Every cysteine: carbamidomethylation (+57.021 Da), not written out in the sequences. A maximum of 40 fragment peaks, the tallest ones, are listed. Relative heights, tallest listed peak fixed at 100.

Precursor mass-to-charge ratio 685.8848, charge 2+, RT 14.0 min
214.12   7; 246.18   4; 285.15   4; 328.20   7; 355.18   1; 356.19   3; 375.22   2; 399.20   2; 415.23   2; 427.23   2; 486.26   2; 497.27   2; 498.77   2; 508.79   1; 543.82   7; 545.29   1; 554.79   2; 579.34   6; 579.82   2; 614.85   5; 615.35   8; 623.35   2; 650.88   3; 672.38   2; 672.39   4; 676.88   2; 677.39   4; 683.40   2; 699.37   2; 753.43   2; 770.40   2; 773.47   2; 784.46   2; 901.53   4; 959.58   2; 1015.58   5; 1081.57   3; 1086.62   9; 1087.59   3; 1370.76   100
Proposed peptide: AAAAAGGKTPVTEVK
Probability correct: 0.99
Could also be: none
Molecular formula: C59H103N17O20; Monoisotopic mass: 1369.7565 Da; Precursor error: -1.1 ppm; Explained intensity: 79%; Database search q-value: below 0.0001; Protein match: Carboxy-terminal processing protease (CCNA_03548, A0A0H3CF90); Protein positions: 450-464; Organism: Caulobacter vibrioides
Assignments:
214.12   7 (b3); 246.18   4 (y2); 285.15   4 (unknown); 328.20   7 (a5); 355.18   1 (unknown); 356.19   3 (b5); 375.22   2 (y3); 399.20   2 (unknown); 415.23   2 (unknown); 427.23   2 (unknown); 486.26   2 (unknown); 497.27   2 (unknown); 498.77   2 (b12++); 508.79   1 (unknown); 543.82   7 (y11++); 545.29   1 (unknown); 554.79   2 (b13-NH3++); 579.34   6 (y12++); 579.82   2 (unknown); 614.85   5 (y13++); 615.35   8 (y13++ isotope); 623.35   2 (unknown); 650.88   3 (unknown); 672.38   2 (unknown); 672.39   4 (y6); 676.88   2 (p-H2O++); 677.39   4 (unknown); 683.40   2 (unknown); 699.37   2 (b9); 753.43   2 (unknown); 770.40   2 (unknown); 773.47   2 (unknown); 784.46   2 (unknown); 901.53   4 (y8); 959.58   2 (unknown); 1015.58   5 (y10); 1081.57   3 (unknown); 1086.62   9 (y11); 1087.59   3 (unknown); 1370.76   100 (p)

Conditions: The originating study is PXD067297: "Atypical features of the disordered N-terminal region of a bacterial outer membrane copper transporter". The sample is from Caulobacter vibrioides NA1000. Sample details: strain: NA1000; medium: PYE. Proteolysis was carried out with trypsin. Data were collected on timsTOF Pro.